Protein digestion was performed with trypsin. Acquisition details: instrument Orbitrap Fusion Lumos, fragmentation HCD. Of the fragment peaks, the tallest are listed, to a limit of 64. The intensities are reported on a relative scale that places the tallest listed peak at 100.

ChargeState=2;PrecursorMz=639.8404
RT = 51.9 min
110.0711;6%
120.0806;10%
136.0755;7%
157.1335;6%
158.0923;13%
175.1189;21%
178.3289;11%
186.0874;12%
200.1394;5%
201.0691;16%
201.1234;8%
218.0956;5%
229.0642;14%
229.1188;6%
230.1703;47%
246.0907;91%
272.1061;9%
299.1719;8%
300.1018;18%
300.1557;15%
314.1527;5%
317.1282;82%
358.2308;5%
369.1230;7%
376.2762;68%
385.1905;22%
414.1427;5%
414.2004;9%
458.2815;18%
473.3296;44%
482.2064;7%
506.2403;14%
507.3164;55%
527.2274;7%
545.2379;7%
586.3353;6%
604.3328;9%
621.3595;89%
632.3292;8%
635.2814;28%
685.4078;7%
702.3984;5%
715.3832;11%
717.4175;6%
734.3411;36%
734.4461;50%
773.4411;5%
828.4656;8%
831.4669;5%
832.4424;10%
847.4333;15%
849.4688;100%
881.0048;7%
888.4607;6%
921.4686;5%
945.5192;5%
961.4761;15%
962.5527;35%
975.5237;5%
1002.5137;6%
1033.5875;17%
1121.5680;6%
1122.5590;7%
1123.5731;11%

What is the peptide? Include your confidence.
1. MNALDLNMK(tmt) 0.99

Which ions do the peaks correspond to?
158.09: int(NA-CO), 186.09: int(NA), 201.12: int(LD-CO), 218.10: a2, 229.06: b2-NH3, 229.12: int(LD), 230.17: whole tag, 246.09: b2, 299.17: int(NAL), 300.10: b3-NH3, 300.16: int(ALD), 317.13: b3, 376.28: y1, 414.20: int(NALD), 507.32: y2, 527.23: b5-H2O, 545.24: b5, 604.33: y3-NH3, 621.36: y3, 717.42: y4-NH3, 734.45: y4, 831.47: y5-H2O, 832.44: y5-NH3, 849.47: y5, 945.52: y6-NH3, 962.55: y6, 1033.59: y7